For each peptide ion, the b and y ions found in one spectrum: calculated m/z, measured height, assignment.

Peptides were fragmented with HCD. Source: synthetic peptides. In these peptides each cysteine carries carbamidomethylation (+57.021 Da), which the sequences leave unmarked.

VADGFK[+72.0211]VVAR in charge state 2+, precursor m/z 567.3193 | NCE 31
171.113 11 b2
175.119 100 y1
246.156 12 y2
286.140 9 b3
322.708 4 y5++
343.161 1 b4
345.224 11 y3
444.293 18 y4
490.230 1 b5
517.785 1 y9++
644.409 8 y5
690.346 9 b6
791.477 2 y6
848.499 11 y7
963.526 16 y8
1034.563 11 y9

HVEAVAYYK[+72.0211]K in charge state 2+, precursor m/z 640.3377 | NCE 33
147.113 28 y1
237.135 100 b2
304.164 2 b6++
347.229 75 y2
366.177 14 b3
437.214 24 b4
510.292 46 y3
536.283 24 b5
607.320 39 b6
673.356 29 y4
744.393 33 y5
770.383 38 b7
843.461 12 y6
914.498 24 y7
933.446 22 b8
1043.541 88 y8
1133.563 5 b9
1142.609 35 y9

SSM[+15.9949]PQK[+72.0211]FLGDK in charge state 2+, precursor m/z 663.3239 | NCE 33
147.113 14 y1
175.071 5 b2
262.140 4 y2
319.161 17 y3
322.107 6 b3
374.171 1 b6++
432.245 10 y4
502.774 26 y8++
504.247 1 b8++
576.292 7 y9++
579.314 17 y5
747.334 1 b6
779.430 18 y6
894.403 1 b7
907.488 6 y7
1004.541 100 y8
1151.577 2 y9

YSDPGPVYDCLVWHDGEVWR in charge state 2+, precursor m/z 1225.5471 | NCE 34
175.119 67 y1
361.198 12 y2
646.331 100 y5
716.325 17 b7
761.358 28 y6
898.417 72 y7
965.949 22 y15++
1042.986 38 y17++
1084.496 68 y8
1183.564 41 y9
1296.648 21 y10
1456.679 27 y11
1571.706 37 y12
1734.769 25 y13
1930.891 17 y15

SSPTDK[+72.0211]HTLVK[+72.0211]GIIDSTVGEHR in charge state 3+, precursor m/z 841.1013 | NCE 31
175.071 22 b2
175.119 66 y1
249.625 2 y4++
272.124 4 b3
312.178 72 y2
349.683 3 y6++
373.172 24 b4
393.199 12 y7++
441.220 14 y3
488.199 2 b5
498.242 37 y4
507.254 18 y9++
520.256 30 b9++
563.796 7 y10++
597.310 47 y5
669.849 12 b11++
692.365 4 y12++
698.358 31 y6
698.359 31 b12++
741.899 10 y13++
754.901 7 b13++
785.390 45 y7
811.443 4 b14++
900.417 98 y8
1013.501 100 y9
1017.553 12 y17++
1039.505 15 b9
1075.066 2 y18++
1105.563 19 b20++
1126.585 20 y10
1138.574 20 b10
1174.116 16 y20++
1183.607 44 y11
1338.690 10 b11
1383.723 7 y12
1395.711 20 b12
1595.875 1 y14
1621.880 1 b14
1833.982 2 y16

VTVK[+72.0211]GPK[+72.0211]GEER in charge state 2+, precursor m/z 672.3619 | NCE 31
175.119 14 y1
201.123 23 b2
300.192 15 b3
304.162 6 y2
345.674 1 y5++
394.201 5 y6++
422.712 3 y7++
433.204 1 y3
490.226 13 y4
500.308 6 b4
522.770 33 y8++
557.329 1 b5
572.304 6 y9++
622.828 2 y10++
690.342 3 y5
787.394 30 y6
844.416 100 y7
854.498 1 b7
911.520 1 b8
1044.532 36 y8
1143.600 14 y9
1244.648 3 y10

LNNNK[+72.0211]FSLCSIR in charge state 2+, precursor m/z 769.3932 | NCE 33
175.119 100 y1
228.134 77 b2
288.203 23 y2
342.177 20 b3
375.235 61 y3
456.220 29 b4
656.336 33 b5